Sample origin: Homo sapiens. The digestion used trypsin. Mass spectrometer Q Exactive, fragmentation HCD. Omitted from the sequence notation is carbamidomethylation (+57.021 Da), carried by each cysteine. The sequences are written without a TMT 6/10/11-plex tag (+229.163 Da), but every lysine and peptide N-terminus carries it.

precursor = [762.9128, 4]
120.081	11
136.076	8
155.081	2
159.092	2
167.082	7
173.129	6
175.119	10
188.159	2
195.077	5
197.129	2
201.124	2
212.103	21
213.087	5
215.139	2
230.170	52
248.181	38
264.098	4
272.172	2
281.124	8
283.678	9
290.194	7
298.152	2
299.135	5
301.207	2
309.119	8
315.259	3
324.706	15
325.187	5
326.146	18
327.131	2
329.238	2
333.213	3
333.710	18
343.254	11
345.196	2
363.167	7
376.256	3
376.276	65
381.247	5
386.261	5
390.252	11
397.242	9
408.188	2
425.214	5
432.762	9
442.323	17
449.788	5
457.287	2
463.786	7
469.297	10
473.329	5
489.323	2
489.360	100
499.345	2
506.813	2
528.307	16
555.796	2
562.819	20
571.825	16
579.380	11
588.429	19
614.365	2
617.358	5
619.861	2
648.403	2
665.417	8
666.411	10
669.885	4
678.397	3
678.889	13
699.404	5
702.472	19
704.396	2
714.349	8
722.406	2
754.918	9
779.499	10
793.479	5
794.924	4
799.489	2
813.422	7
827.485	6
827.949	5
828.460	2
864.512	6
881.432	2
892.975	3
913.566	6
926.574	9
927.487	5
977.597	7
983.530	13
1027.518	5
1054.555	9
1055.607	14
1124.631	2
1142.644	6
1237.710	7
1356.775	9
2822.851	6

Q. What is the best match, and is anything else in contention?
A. LVHSLFESIM(+15.99)STQESSNPNNVLK (90%)

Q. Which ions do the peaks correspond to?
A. 120.081 [imm. F], 173.129 [SL-CO internal], 201.124 [SL internal], 212.103 [NP internal], 230.170 [tag ion], 281.124 [SNP-H2O internal], 290.194 [b3++], 299.135 [SNP internal], 315.259 [a1], 324.706 [b4-H2O++], 326.146 [NPN internal], 333.710 [b4++], 343.254 [b1], 376.276 [y1], 381.247 [b5-H2O++], 390.252 [b5++], 425.214 [PNNV internal], 442.323 [b2], 457.287 [y6++], 463.786 [b6++], 489.360 [y2], 528.307 [b7++], 562.819 [b8-H2O++], 571.825 [b8++], 579.380 [b3], 588.429 [y3], 648.403 [b4-H2O], 666.411 [b4], 702.472 [y4], 779.499 [b5], 799.489 [y5-NH3], 913.566 [y6], 926.574 [b6], 1055.607 [b7], 1124.631 [b8-H2O], 1142.644 [b8], 1237.710 [b9-H2O]

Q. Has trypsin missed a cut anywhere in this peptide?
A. No site was missed.

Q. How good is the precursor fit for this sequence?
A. The calculated m/z comes out at 762.9074, for an error of +7.1 ppm.

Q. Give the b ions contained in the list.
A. b1, b2, b3, b4, b5, b6, b7 and b8.